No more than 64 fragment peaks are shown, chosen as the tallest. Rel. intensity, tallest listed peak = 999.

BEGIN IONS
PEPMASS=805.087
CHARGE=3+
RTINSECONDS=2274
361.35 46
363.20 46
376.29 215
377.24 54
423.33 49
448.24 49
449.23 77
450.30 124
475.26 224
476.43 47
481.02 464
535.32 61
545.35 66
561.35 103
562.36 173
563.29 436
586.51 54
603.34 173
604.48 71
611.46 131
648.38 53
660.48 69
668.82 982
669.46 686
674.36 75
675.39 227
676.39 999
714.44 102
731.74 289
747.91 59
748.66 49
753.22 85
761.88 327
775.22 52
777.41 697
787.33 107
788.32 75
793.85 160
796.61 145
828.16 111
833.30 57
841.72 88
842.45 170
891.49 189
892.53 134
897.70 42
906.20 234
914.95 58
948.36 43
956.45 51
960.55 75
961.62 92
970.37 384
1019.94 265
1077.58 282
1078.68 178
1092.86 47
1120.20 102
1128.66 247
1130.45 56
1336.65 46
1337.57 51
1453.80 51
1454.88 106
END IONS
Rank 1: [+229.1629]-K[+229.1629]EEDFNDWC[+57.0215]QQVK[+229.1629]
Reliability: near certain, 99%
Modifications: a TMT 6/10/11-plex tag on the N-terminus, a TMT 6/10/11-plex tag on K1, carbamidomethylation on C9 and a TMT 6/10/11-plex tag on K13
Calculated monoisotopic mass: 2412.2352 Da
Explained intensity: 43%
Bonds covered: 9 of 12
Organism: Mus musculus
Fragment ions: 668.82: b7^2+, 481.02: b4^2+, 970.37: b11^2+, 761.88: b8^2+, 1077.58: y6, 1019.94: b12^2+, 906.20: b10^2+, 475.26: y2, 376.29: y1, 891.49: y5, 1078.68: y6 13C, 603.34: y3, 892.53: y5 13C, 611.46: b6^2+, 714.44: y4-NH3, 841.72: b9^2+, 960.55: b4, 604.48: y3 13C, 377.24: y1 13C, 1453.80: y9, 423.33: b3^2+, 476.43: y2 13C, 1336.65: b7

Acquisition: Material from Mus musculus was analysed. Enzyme: trypsin. Measured on Orbitrap Fusion Lumos (CID). Expect fragment mass errors of up to 0.5 m/z.